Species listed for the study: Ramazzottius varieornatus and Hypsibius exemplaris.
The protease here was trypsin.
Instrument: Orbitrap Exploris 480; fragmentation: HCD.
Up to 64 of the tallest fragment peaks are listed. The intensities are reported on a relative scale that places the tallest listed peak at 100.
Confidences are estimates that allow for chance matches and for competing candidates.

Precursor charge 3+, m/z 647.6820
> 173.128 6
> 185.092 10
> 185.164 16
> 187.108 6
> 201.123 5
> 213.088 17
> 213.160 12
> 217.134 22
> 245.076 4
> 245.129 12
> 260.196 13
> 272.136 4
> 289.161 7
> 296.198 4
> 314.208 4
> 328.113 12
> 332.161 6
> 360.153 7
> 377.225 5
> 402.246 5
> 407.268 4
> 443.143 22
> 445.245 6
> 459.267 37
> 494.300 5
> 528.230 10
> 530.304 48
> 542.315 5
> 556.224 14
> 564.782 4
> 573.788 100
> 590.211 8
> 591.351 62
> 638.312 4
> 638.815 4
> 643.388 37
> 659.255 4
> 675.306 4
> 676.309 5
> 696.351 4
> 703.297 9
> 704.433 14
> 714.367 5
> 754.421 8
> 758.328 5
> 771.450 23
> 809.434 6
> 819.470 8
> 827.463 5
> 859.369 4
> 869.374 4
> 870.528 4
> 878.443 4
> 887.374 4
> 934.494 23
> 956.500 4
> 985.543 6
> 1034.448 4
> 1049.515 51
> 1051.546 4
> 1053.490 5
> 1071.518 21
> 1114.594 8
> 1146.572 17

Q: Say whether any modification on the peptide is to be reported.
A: None to report.

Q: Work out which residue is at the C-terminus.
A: Arginine (R).

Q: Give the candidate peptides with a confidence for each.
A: IVTVEDGLEDVQLAGINR
Confidence: confident, 99%
Runners-up: none found

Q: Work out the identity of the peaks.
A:
530.304	y5
643.388	y6
459.267	y4
771.450	y7
1071.518	b10
185.164	a2
213.160	b2
754.421	y7-NH3
1114.594	y10
289.161	y2
809.434	b8-H2O
985.543	y9
714.367	b7
402.246	y3
542.315	b5
956.500	b9
314.208	b3
696.351	b7-H2O
296.198	b3-H2O
272.136	y2-NH3
Probable second peptide in the scan: FPDDDIPSFLK/2 at m/z 647.32, with b2 245.129, y2 260.196, b3 360.153, y3 407.268, y4 494.300, b5 590.211, y5 591.351, b6 703.297, y6 704.433, b8 887.374, y8 934.494, b9 1034.448, y9 1049.515, y10 1146.572